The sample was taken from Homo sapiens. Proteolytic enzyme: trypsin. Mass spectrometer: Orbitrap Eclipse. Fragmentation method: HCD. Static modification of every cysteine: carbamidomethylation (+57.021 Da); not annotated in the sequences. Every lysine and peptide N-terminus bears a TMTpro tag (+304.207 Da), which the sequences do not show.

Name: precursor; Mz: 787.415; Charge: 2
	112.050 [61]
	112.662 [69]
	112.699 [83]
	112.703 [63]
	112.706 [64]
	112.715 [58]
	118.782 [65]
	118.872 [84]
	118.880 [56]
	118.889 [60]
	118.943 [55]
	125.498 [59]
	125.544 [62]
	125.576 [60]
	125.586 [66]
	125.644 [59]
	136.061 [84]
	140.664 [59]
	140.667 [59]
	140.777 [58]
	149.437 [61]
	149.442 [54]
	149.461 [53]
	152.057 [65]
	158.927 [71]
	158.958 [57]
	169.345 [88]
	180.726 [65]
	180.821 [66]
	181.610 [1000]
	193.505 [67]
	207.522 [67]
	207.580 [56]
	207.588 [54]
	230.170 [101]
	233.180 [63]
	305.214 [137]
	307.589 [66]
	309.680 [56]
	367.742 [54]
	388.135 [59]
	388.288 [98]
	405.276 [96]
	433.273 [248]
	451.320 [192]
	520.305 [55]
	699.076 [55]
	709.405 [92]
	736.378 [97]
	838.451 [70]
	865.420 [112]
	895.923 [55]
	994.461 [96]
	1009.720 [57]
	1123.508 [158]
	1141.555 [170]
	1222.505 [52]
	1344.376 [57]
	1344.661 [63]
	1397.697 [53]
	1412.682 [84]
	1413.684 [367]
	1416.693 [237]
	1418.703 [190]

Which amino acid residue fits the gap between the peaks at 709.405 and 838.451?
gap=129.046; residue=glutamate (E); residue mass=129.043

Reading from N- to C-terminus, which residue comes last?
Lysine, i.e. K.

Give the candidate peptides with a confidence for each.
QSSEEEEK
ID confidence: almost certain

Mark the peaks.
ion	m/z
y1	451.320
y3	709.405
y4	838.451
y7	1141.555
b1	433.273
b2	520.305
b4	736.378
b5	865.420
b6	994.461
b7	1123.508
a1	405.276
int EEE	388.135
cleaved tag	305.214